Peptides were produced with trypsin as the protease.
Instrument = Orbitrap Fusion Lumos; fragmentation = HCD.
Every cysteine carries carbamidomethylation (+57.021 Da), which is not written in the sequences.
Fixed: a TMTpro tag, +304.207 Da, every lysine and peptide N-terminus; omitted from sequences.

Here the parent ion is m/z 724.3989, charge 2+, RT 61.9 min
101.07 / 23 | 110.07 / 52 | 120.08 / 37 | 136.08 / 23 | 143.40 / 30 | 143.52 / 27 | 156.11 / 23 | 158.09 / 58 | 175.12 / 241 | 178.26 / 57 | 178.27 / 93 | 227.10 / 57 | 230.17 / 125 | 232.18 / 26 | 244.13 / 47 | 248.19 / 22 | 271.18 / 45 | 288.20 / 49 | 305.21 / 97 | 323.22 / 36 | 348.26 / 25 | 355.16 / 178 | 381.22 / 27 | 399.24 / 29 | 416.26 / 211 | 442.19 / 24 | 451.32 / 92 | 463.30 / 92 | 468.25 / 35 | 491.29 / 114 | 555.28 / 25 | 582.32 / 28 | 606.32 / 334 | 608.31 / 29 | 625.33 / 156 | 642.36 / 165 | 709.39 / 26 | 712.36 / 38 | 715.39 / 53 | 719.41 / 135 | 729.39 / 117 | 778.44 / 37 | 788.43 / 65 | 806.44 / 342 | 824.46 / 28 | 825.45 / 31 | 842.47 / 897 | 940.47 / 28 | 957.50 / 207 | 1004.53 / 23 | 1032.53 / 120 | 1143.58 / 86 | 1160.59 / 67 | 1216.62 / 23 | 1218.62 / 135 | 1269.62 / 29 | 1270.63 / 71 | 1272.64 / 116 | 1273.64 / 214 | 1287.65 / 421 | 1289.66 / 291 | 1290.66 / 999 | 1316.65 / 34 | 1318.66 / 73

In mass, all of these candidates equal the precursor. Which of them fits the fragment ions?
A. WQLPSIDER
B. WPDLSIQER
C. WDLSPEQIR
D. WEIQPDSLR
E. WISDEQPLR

Select C (WDLSPEQIR).

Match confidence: 99%
Peak labels:
| m/z | ion |
|---|---|
| 175.12 | y1 +R |
| 288.20 | y2 +I |
| 416.26 | y3 +Q |
| 642.36 | y5 +PE |
| 729.39 | y6 +S |
| 842.47 | y7 +L |
| 957.50 | y8 +D |
| 491.29 | b1 +W |
| 606.32 | b2 +D |
| 719.41 | b3 +L |
| 806.44 | b4 +S |
| 1032.53 | b6 +PE |
| 1160.59 | b7 +Q |
| 158.09 | y1-NH3 |
| 271.18 | y2-NH3 |
| 399.24 | y3-NH3 |
| 625.33 | y5-NH3 |
| 712.36 | y6-NH3 |
| 824.46 | y7-H2O |
| 825.45 | y7-NH3 |
| 940.47 | y8-NH3 |
| 788.43 | b4-H2O |
| 463.30 | a1 |
| 778.44 | a4 |
| 1004.53 | a6 |
| 715.39 | precursor-H2O 2+ |
| 227.10 | internal-PE |
| 355.16 | internal-PEQ |
| 442.19 | internal-SPEQ |
| 468.25 | internal-PEQI |
| 101.07 | imm(Q) |
| 305.21 | intact tag |